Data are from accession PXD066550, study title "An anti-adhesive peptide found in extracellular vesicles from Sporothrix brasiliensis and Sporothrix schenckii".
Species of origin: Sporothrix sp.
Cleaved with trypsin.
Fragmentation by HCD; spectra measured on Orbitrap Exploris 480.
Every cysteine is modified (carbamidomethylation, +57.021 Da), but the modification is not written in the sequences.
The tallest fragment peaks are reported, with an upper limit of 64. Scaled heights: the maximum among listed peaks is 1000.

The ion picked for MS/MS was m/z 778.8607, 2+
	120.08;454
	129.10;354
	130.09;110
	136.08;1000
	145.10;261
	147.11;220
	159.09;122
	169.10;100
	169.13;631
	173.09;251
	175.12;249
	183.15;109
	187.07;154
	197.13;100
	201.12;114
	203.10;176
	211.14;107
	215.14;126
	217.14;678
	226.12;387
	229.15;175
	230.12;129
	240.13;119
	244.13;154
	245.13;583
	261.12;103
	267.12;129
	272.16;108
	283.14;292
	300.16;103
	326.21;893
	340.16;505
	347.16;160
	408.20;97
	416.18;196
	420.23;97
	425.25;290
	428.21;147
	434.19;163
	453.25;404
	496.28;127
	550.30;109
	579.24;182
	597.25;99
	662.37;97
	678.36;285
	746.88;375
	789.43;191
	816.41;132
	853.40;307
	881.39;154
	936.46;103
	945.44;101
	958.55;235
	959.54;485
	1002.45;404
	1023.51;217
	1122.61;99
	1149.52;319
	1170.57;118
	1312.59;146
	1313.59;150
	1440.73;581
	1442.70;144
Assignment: LMYFGGNYDSYVK (0.99)
PTMs: none; Molecular formula: C73H101N15O21S; Share of listed intensity explained: 31%; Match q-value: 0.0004; Observed mass: 1555.707 Da; Residues the ladder does not order: L1-M2, G5-D9, S10-V12
Peak assignments:
136.08: Y immonium
217.14: a2
245.13: b2
120.08: F immonium
1002.45: y9
129.10: y1-H2O
1149.52: y10
147.11: y1
229.15: y2-NH3
1313.59: y11 isotope
1312.59: y11
496.28: y4
130.09: y1-NH3
408.20: b3